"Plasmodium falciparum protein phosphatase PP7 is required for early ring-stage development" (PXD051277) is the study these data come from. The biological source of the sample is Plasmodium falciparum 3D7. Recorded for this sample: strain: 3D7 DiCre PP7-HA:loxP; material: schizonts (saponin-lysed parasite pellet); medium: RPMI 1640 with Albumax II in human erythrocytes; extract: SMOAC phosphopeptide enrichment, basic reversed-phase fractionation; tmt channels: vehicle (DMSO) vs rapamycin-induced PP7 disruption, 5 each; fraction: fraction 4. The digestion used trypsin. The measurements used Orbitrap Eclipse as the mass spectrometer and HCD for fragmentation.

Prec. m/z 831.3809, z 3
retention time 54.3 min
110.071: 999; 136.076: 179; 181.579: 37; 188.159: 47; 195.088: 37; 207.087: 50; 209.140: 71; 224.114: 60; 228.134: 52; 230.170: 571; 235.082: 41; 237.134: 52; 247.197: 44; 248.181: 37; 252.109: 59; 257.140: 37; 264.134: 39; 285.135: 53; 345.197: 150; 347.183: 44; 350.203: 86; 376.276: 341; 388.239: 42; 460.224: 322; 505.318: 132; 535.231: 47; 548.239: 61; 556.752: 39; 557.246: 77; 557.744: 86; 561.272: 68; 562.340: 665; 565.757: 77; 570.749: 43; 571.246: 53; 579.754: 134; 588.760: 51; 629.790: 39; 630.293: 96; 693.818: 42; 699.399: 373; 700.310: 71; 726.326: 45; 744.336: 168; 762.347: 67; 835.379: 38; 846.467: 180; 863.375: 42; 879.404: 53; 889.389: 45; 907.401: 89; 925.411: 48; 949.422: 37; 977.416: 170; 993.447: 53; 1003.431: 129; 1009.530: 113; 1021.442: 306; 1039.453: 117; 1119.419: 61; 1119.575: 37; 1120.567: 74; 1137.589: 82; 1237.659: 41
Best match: (tmt)-DDTS(ph)NYNHVQYFHGEK(tmt) (confidence 98%)
PTMs: a TMT 6/10/11-plex tag on the N-terminus, phosphorylation on S4 and a TMT 6/10/11-plex tag on K16; Calculated mass: 2491.1211 Da; Precursor error: -0.1 ppm; Backbone bonds with an ion: 11 of 15; Protein match: Uncharacterized protein (PF3D7_1021700, Q8IJI6); Location: 1731-1746; Organism: Plasmodium falciparum; Order not fixed by the main ion series: S4-N7, H8-V9
Assigned peaks: {"110.071": "imm H", "562.340": "y_3", "230.170": "tag ion", "699.399": "y_4", "376.276": "y_1", "460.224": "b_2", "1021.442": "b_7-H3PO4", "846.467": "y_5", "136.076": "imm Y", "744.336": "b_5-H3PO4", "345.197": "b_1", "579.754": "b_8-H3PO4^2", "505.318": "y_2", "1009.530": "y_6", "630.293": "b_4-H3PO4", "907.401": "b_6-H3PO4", "350.203": "y_4^2", "1137.589": "y_7", "1120.567": "y_7-NH3", "209.140": "int HV-CO", "561.272": "b_3", "1119.419": "b_7", "224.114": "int NH-CO", "252.109": "int NH", "285.135": "int FH", "237.134": "int HV", "228.134": "int VQ", "195.088": "int HG", "1119.575": "y_7-H2O", "257.140": "int FH-CO"}